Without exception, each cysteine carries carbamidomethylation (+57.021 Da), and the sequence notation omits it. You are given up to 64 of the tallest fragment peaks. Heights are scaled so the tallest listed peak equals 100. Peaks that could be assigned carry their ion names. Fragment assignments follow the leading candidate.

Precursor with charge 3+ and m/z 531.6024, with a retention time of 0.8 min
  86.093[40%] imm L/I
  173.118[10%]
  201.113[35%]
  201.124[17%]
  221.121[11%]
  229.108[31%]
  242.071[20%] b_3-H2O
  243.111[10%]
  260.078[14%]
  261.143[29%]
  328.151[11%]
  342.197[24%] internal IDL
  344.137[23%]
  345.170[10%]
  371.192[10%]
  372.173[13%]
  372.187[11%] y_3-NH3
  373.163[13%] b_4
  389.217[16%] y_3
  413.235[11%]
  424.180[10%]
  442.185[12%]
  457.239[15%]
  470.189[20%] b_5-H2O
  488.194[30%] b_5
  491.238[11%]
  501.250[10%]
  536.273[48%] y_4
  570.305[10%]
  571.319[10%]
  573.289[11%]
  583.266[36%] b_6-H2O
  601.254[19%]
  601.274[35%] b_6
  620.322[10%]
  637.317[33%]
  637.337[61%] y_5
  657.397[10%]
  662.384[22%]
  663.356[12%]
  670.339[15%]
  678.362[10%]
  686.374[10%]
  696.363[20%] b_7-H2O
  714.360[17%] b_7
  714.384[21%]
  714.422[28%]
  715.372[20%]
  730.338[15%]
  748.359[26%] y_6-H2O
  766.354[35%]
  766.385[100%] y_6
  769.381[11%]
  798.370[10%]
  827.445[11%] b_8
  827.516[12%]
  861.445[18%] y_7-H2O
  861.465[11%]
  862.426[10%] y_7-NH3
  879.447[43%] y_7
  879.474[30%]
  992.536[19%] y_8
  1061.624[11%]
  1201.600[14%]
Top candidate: GSDIDLILETFQNK (very strong)
Modifications: none
Molecular formula: C70H113N17O25
Theoretical neutral mass: 1591.8094 Da
Intensity explained: 48%
Cleavages seen: 8 of 13
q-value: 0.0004
Observed mass: 1591.785 Da

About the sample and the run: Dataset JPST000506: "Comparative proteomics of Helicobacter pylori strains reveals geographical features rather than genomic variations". Sample details: organism: Helicobacter pylori. Digestion protease: trypsin.